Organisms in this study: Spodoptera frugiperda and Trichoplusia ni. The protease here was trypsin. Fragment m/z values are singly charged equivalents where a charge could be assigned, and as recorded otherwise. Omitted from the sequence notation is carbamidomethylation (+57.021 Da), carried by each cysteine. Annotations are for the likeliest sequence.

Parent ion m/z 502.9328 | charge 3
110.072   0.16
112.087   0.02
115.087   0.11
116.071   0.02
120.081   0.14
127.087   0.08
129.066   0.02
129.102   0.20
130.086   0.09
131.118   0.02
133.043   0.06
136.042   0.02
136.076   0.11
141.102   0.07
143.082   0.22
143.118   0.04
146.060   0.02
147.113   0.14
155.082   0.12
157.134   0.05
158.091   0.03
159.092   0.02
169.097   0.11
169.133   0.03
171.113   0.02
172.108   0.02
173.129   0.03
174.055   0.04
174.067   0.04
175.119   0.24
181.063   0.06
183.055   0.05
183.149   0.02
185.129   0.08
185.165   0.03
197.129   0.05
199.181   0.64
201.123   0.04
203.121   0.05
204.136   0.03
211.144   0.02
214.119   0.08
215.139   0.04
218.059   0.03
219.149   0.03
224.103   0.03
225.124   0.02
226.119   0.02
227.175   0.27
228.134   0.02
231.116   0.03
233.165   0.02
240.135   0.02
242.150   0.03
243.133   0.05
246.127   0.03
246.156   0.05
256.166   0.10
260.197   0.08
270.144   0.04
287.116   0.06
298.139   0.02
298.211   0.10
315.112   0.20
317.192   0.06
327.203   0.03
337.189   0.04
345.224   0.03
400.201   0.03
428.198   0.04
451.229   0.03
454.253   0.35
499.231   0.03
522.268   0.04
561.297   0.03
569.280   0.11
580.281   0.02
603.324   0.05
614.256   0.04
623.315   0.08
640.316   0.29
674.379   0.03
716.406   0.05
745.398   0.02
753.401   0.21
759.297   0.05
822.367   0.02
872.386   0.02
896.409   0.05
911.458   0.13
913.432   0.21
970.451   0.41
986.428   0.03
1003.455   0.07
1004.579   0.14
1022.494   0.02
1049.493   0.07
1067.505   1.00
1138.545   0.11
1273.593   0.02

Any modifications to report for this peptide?
Negative.

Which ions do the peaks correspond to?
H immonium = 110.072, R-NH3 immonium = 112.087, int. AA-CO = 115.087, int. PG-CO = 127.087, C(cam) immonium = 133.043, int. AP-CO = 141.102, int. AA = 143.082, int. PG = 155.082, int. LA-CO = 157.134, y1-NH3+ = 158.091, int. AP = 169.097, y1+ = 175.119, int. LA = 185.129, a2+ = 199.181, int. AAA = 214.119, int. GC = 218.059, int. APG = 226.119, b2+ = 227.175, int. AAP = 240.135, y2+ = 246.156, int. LAA = 256.166, b3+ = 298.211, int. PGC = 315.112, y3+ = 317.192, int. LAAA = 327.203, int. PGCL = 428.198, y4+ = 454.253, int. PGCLA = 499.231, y5+ = 569.280, y6+ = 640.316, y7+ = 753.401, y8-NH3+ = 896.409, y8+ = 913.432, y9+ = 970.451, y10-H2O+ = 1049.493, y10+ = 1067.505, y11+ = 1138.545

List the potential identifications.
LLAAAPGCLADHAAR
ID confidence: secure, 99%

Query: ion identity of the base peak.
The m/z 1067.505 peak is y10+, meaning the last 10 residues (PGCLADHAAR), charge 1+.

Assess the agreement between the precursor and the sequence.
Theoretical m/z = 502.9330, thus error = -0.5 ppm.

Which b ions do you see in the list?
b2 and b3.

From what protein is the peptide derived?
Cullin-associated NEDD8-dissociated protein 1 (LOC118274220, A0A2H1WDM1, Spodoptera frugiperda), residues 463 to 477; it is shared, with other genes numbering 1.